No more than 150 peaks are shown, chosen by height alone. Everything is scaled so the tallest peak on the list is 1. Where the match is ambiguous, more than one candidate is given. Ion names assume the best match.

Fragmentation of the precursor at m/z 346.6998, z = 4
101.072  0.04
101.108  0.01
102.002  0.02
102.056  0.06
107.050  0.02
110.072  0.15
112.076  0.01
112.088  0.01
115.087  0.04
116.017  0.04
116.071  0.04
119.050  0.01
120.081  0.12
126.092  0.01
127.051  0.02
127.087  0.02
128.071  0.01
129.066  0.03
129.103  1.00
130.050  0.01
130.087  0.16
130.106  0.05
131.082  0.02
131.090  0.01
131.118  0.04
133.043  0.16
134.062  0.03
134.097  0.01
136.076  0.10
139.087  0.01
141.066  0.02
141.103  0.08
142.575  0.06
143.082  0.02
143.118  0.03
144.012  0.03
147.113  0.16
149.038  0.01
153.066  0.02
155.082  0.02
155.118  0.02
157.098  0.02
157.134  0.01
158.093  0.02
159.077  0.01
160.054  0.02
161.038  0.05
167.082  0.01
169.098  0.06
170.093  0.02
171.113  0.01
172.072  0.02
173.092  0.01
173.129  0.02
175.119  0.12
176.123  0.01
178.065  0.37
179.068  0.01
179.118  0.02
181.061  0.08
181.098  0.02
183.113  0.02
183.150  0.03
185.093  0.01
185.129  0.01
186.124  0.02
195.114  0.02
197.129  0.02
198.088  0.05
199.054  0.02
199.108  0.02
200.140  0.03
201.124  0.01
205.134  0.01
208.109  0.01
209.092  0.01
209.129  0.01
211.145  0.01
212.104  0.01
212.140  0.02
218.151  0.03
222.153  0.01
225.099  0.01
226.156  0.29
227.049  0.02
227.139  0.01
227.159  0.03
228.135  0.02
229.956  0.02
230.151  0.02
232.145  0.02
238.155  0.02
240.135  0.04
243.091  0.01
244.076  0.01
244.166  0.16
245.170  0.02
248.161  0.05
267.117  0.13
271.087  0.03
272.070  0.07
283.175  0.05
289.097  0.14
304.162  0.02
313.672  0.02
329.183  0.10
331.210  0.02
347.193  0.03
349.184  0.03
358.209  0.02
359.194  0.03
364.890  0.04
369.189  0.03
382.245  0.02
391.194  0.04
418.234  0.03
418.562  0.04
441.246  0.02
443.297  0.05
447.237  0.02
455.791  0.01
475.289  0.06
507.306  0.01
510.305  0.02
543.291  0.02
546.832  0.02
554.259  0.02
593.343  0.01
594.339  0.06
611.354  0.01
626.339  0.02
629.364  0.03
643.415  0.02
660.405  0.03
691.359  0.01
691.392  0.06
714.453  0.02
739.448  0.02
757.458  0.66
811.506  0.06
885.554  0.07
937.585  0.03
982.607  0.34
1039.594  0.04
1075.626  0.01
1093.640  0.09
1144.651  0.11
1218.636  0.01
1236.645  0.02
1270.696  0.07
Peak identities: 101.07 Imm-Q, 101.11 Imm-K, 116.07 y(2)-17^2, 129.10 y(1)-18, 130.09 y(1)-17, 130.11 y(1)-18+i, 131.09 y(1)-17+i, 133.04 Imm-C(cam), 147.11 y(1), 230.15 y(2)-18, 248.16 y(2), 329.18 internal VQT, 358.21 y(3)-18, 359.19 y(3)-17, 382.25 internal PK[Carbamidomethyl]V, 475.29 y(4), 510.31 internal PK[Carbamidomethyl]VQ, 546.83 y(9)-18^2, 611.35 internal PK[Carbamidomethyl]VQT, 660.41 y(5), 739.45 y(6)-18, 757.46 y(6), 885.55 y(7), 982.61 y(8), 1093.64 y(9)-17, 1270.70 y(10)
ID: LC[Carbamidomethyl]QPKPK[Carbamidomethyl]VQTK - probable
Mods: carbamidomethylation on C2 and carbamidomethylation on K7
Molecular formula: C60H106N18O17S
Share of listed intensity explained: 42%
Bond coverage: 8 of 10
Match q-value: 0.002

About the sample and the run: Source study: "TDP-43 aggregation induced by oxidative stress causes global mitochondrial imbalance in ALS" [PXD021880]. Organism: Mus musculus. Digestion: trypsin. Which instrument? Q Exactive HF. Multiply charged fragments may be listed at their singly charged m/z, since the data were charge-deconvoluted.